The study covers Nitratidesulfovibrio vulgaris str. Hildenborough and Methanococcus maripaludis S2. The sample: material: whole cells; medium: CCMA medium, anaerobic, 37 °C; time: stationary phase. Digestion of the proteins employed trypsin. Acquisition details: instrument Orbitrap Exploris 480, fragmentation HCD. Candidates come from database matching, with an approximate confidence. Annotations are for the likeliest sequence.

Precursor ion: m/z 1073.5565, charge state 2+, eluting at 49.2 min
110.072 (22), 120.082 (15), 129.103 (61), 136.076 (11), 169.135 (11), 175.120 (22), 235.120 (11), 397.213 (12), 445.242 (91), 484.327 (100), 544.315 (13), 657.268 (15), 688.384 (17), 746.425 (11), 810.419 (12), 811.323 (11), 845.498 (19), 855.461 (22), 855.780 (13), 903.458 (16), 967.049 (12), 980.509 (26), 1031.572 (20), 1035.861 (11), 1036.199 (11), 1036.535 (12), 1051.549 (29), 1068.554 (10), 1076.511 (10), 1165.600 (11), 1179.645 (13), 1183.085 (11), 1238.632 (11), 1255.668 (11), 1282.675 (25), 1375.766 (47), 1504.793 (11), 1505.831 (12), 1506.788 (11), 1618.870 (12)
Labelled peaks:
445.24  y5+
544.32  y6+
129.10  y1-H2O+
120.08  Imm-F
Interpretation: LDLPEGANVFNFVWVPGGSK
How sure: 0.60